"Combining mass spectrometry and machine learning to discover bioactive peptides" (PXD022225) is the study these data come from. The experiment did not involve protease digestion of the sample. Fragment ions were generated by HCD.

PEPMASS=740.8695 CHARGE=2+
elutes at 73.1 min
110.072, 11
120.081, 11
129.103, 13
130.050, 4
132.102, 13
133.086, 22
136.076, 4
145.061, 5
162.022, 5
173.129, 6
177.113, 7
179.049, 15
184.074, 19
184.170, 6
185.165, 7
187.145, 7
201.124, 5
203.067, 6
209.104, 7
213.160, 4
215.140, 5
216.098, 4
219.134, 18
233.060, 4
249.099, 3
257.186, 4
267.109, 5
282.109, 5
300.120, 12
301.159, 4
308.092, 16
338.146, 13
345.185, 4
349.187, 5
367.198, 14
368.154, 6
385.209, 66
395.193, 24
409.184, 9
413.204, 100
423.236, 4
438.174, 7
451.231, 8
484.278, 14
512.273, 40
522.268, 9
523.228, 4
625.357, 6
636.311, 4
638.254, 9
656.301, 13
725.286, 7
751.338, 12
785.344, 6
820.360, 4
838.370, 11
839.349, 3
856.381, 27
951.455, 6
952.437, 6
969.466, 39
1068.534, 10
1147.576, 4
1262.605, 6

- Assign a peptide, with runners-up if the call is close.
  (pyro)-QSTLVIAEHANDSL
Assignment confidence: confident

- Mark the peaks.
  110.072: immonium H | 132.102: y1+ | 185.165: int(LV-CO) | 187.145: int(TL-CO) | 201.124: y2-H2O+ | 203.067: int(DS) | 209.104: int(HA) | 213.160: int(LV) | 215.140: int(TL) | 219.134: y2+ | 249.099: int(EH-H2O) | 267.109: int(EH) | 282.109: b3-H2O+ | 300.120: b3+ | 338.146: int(AEH) | 385.209: a4+ | 395.193: b4-H2O+ | 409.184: int(AEHA) | 413.204: b4+ | 438.174: int(HAND) | 451.231: int(IAEH) | 484.278: a5+ | 512.273: b5+ | 625.357: b6+ | 656.301: y6+ | 785.344: y7+ | 838.370: y8-H2O+ | 839.349: y8-NH3+ | 856.381: y8+ | 951.455: y9-H2O+ | 952.437: y9-NH3+ | 969.466: y9+ | 1068.534: y10+ | 1147.576: b11+ | 1262.605: b12+

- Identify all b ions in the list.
  b3, b4, b5, b6, b11 and b12.

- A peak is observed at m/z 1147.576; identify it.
  m/z 1147.576 = b11+; the first 11 residues (QSTLVIAEHAN), charge 1+.

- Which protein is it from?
  Electron transfer flavoprotein subunit alpha, mitochondrial (Etfa, Q99LC5), residues 20 to 33.

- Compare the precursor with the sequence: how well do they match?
  The error is +2.6 ppm relative to the theoretical m/z of 740.8675.